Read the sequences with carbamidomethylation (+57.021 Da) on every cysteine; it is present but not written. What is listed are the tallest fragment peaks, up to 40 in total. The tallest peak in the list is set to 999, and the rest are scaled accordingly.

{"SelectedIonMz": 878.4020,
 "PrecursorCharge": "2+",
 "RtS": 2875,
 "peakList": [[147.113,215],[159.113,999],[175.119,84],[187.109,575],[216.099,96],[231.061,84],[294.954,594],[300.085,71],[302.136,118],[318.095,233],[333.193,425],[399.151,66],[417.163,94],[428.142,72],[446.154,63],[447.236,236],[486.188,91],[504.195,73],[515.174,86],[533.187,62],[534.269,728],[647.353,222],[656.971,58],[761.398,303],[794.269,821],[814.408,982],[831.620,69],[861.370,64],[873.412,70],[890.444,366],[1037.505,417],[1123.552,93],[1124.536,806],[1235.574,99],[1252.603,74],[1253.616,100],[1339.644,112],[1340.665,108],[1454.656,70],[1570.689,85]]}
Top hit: SVDDSQSFQ(deam)NLSNWK
ID confidence: good
PTMs: deamidation on Q9
Monoisotopic mass: 1754.7748 Da
Precursor mass error: +8.4 ppm
Backbone bonds with an ion: 13 of 14
From protein: Ras-related protein Rab-9A (RAB9A, P51151)
Protein positions: 88-102
Observed mass: 1754.789 Da
Order not shown by the fragments: S1-V2
Peak assignments: 147.113 y1; 159.113 a2; 187.109 b2; 216.099 int SQ; 231.061 int DD; 300.085 int DDS-H2O; 302.136 b3; 318.095 int DDS; 333.193 y2; 399.151 b4-H2O; 417.163 b4; 446.154 int DDSQ; 447.236 y3; 486.188 b5-H2O; 504.195 b5; 534.269 y4; 647.353 y5; 761.398 y6; 873.412 y7-NH3; 890.444 y7; 1037.505 y8; 1124.536 y9; 1235.574 y10-NH3; 1252.603 y10; 1253.616 y10 isotope; 1339.644 y11; 1454.656 y12

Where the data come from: Sampled organism(s): Homo sapiens. The peptide ions were fragmented by HCD.